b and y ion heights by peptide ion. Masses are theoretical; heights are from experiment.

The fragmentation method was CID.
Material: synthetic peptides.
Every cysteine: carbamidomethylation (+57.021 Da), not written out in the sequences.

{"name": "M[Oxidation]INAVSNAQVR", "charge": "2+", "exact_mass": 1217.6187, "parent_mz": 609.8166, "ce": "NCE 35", "mz_array": [175.119, 261.127, 274.187, 375.170, 402.246, 446.207, 473.283, 479.757, 545.275, 587.326, 632.307, 674.358, 746.350, 773.426, 817.387, 844.464, 945.446, 958.506, 1044.514], "intensity_array": [2, 12, 6, 9, 9, 24, 9, 1, 40, 16, 3, 100, 2, 37, 4, 20, 4, 48, 6], "label": ["y1+", "b2+", "y2+", "b3+", "y3+", "b4+", "y4+", "y9++", "b5+", "y5+", "b6+", "y6+", "b7+", "y7+", "b8+", "y8+", "b9+", "y9+", "b10+"]}

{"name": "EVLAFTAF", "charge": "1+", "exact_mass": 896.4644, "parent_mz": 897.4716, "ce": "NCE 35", "mz_array": [413.239, 485.239, 556.277, 560.308, 661.356, 669.361, 732.393], "intensity_array": [4, 7, 6, 21, 29, 10, 100], "label": ["b4+", "y4+", "y5+", "b5+", "b6+", "y6+", "b7+"]}

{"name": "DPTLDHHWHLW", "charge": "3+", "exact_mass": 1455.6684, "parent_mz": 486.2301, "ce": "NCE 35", "mz_array": [205.097, 213.087, 314.135, 318.181, 340.156, 389.693, 408.685, 427.219, 455.240, 458.222, 501.725, 515.736, 542.246, 570.255, 572.278, 622.802, 626.797, 641.319, 671.328, 679.305, 778.378], "intensity_array": [12, 18, 6, 14, 2, 20, 2, 8, 12, 100, 4, 22, 64, 20, 32, 70, 50, 10, 10, 30, 4], "label": ["y1+", "b2+", "b3+", "y2+", "b6++", "y5++", "b7++", "b4+", "y3+", "y6++", "b8++", "y7++", "b5+", "b9++", "y8++", "y9++", "b10++", "y4+", "y10++", "b6+", "y5+"]}

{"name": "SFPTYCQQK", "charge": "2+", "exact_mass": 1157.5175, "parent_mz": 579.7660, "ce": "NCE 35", "mz_array": [235.108, 462.716, 563.261, 726.324, 827.372, 924.424], "intensity_array": [2, 100, 2, 1, 1, 13], "label": ["b2+", "y7++", "y4+", "y5+", "y6+", "y7+"]}

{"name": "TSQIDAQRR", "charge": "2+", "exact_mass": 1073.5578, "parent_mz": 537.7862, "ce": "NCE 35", "mz_array": [175.119, 189.087, 265.662, 317.146, 323.175, 331.220, 379.717, 430.230, 443.746, 450.730, 459.279, 487.262, 530.316, 545.257, 645.343, 758.427, 900.453], "intensity_array": [25, 3, 59, 14, 7, 3, 5, 11, 14, 1, 4, 14, 100, 5, 7, 4, 22], "label": ["y1+", "b2+", "y4++", "b3+", "y5++", "y2+", "y6++", "b4+", "y7++", "b8++", "y3+", "y8++", "y4+", "b5+", "y5+", "y6+", "b8+"]}

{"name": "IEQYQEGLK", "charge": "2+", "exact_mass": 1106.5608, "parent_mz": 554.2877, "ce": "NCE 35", "mz_array": [243.134, 260.197, 317.218, 371.193, 433.224, 446.261, 497.746, 534.256, 574.320, 662.314, 737.383, 791.357, 848.378, 865.441, 961.463, 994.484], "intensity_array": [31, 3, 12, 17, 24, 16, 11, 10, 15, 7, 44, 6, 17, 100, 14, 11], "label": ["b2+", "y2+", "y3+", "b3+", "y7++", "y4+", "y8++", "b4+", "y5+", "b5+", "y6+", "b6+", "b7+", "y7+", "b8+", "y8+"]}

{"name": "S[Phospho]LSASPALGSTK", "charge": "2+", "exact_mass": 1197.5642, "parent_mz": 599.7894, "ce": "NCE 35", "mz_array": [248.160, 281.090, 335.193, 368.122, 392.214, 439.159, 459.748, 505.298, 526.191, 576.335, 673.388, 694.281, 760.420, 807.365, 831.457, 918.489, 1052.466], "intensity_array": [4, 28, 5, 25, 32, 12, 3, 11, 30, 2, 100, 2, 88, 5, 50, 45, 1], "label": ["y2+", "b2+", "y3+", "b3+", "y4+", "b4+", "y10++", "y5+", "b5+", "y6+", "y7+", "b7+", "y8+", "b8+", "y9+", "y10+", "b11+"]}

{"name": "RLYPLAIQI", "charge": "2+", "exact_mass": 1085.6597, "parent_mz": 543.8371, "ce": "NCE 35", "mz_array": [260.160, 270.192, 357.719, 373.245, 414.261, 433.256, 444.282, 478.290, 530.309, 643.393, 654.419, 714.430, 817.482, 827.514, 955.572], "intensity_array": [22, 1, 9, 11, 100, 15, 3, 41, 1, 7, 11, 47, 1, 55, 12], "label": ["y2+", "b2+", "b6++", "y3+", "b7++", "b3+", "y4+", "b8++", "b4+", "b5+", "y6+", "b6+", "y7+", "b7+", "b8+"]}

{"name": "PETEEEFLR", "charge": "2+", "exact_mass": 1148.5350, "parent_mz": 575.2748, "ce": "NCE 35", "mz_array": [175.119, 227.103, 288.203, 328.150, 411.703, 435.271, 457.193, 462.227, 526.748, 564.314, 586.235, 693.357, 715.278, 822.399, 862.346, 923.447, 975.431, 1052.490], "intensity_array": [5, 25, 4, 9, 2, 11, 5, 3, 1, 17, 2, 24, 5, 19, 4, 100, 3, 17], "label": ["y1+", "b2+", "y2+", "b3+", "y6++", "y3+", "b4+", "y7++", "y8++", "y4+", "b5+", "y5+", "b6+", "y6+", "b7+", "y7+", "b8+", "y8+"]}

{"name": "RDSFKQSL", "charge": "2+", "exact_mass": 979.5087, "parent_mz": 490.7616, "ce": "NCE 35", "mz_array": [219.134, 272.135, 311.682, 347.193, 359.167, 381.698, 412.711, 425.214, 475.287, 506.236, 622.356, 634.331, 709.388, 762.389], "intensity_array": [14, 8, 4, 7, 5, 25, 2, 56, 7, 26, 1, 100, 5, 27], "label": ["y2+", "b2+", "y5++", "y3+", "b3+", "b6++", "y7++", "b7++", "y4+", "b4+", "y5+", "b5+", "y6+", "b6+"]}

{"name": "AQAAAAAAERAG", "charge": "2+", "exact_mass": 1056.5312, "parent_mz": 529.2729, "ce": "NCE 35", "mz_array": [271.140, 303.178, 342.177, 413.214, 429.725, 432.220, 456.238, 484.251, 491.757, 493.754, 503.257, 555.289, 574.294, 626.326, 645.331, 716.369, 755.368, 787.406, 911.469], "intensity_array": [2, 6, 5, 10, 1, 17, 100, 20, 61, 1, 13, 9, 12, 10, 12, 7, 7, 5, 14], "label": ["b3+", "y3+", "b4+", "b5+", "y10++", "y4+", "b10++", "b6+", "b11++", "y11++", "y5+", "b7+", "y6+", "b8+", "y7+", "y8+", "b9+", "y9+", "b10+"]}

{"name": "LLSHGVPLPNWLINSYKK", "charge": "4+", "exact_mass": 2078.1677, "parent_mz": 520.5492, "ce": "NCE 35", "mz_array": [227.175, 304.182, 352.708, 409.250, 421.568, 433.261, 491.614, 583.322, 589.330, 607.356, 618.340, 631.848, 639.346, 656.035, 688.390, 704.409, 736.917, 752.430, 814.962, 817.493], "intensity_array": [4, 11, 14, 15, 28, 1, 68, 3, 3, 22, 100, 90, 2, 34, 1, 3, 78, 1, 3, 6], "label": ["b2+", "b6++", "b7++", "b8++", "y10+++", "y7++", "y12+++", "y9++", "y15+++", "b6+", "y16+++", "y10++", "y5+", "y17+++", "y11++", "b7+", "y12++", "y6+", "y14++", "b8+"]}

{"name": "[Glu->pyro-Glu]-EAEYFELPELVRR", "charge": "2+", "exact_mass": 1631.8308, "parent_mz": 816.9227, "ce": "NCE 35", "mz_array": [312.119, 331.220, 385.238, 430.288, 441.780, 475.182, 506.301, 543.373, 579.835, 622.251, 661.367, 672.415, 725.888, 751.293, 761.407, 769.468, 864.377, 882.552, 1011.595, 1158.663, 1458.726], "intensity_array": [12, 2, 19, 3, 66, 62, 5, 26, 15, 37, 100, 3, 13, 28, 1, 44, 5, 11, 6, 3, 29], "label": ["b3+", "y2+", "y6++", "y3+", "y7++", "b4+", "y8++", "y4+", "y9++", "b5+", "y10++", "y5+", "y11++", "b6+", "y12++", "y6+", "b7+", "y7+", "y8+", "y9+", "b12+"]}